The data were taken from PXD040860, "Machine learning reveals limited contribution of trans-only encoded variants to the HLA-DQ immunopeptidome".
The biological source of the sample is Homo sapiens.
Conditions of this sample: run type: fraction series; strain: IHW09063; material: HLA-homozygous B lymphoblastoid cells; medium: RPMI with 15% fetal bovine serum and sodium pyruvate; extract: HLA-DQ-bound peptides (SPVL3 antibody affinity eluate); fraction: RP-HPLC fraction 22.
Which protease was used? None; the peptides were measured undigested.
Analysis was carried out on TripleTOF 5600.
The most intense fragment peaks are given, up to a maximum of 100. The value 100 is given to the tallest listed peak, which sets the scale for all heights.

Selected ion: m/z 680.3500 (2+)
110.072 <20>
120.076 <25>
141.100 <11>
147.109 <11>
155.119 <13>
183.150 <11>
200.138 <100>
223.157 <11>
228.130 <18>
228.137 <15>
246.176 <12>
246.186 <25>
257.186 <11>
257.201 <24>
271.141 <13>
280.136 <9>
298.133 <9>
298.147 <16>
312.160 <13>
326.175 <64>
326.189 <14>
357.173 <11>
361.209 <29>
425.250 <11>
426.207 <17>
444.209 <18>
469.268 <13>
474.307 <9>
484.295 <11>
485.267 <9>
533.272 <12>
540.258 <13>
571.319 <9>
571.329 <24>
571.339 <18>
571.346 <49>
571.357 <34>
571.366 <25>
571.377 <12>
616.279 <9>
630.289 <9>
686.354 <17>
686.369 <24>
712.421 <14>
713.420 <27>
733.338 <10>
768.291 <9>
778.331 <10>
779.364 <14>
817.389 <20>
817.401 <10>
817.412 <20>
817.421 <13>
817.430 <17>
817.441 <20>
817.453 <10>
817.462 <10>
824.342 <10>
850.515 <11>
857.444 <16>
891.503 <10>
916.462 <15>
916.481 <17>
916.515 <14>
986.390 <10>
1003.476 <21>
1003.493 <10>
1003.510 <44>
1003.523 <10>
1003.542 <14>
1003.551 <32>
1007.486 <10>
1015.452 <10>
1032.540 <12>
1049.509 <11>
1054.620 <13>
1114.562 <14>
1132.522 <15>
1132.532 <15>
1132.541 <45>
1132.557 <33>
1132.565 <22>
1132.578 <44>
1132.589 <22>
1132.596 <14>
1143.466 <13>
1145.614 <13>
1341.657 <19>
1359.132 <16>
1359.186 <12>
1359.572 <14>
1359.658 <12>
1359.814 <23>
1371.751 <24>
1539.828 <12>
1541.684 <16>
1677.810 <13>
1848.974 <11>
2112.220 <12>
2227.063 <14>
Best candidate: NIESVMDPIDVK
Match confidence: 99%
Modifications: none | Theoretical neutral mass: 1358.6752 Da | Precursor mass error: +7.6 ppm | Matched intensity: 28% | Bond coverage: 9 of 11 | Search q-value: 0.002 | Stretches of unproven order: N1-I2, P8-I9
Peak identities: 147.109: y1, 246.186: y2, 361.209: y3, 571.346: y5, 686.369: y6, 817.412: y7, 916.481: y8, 1003.510: y9, 1132.557: y10, 228.137: b2, 357.173: b3, 444.209: b4, 1114.562: y10-H2O, 426.207: b4-H2O, 200.138: a2, 326.175: int(DPI)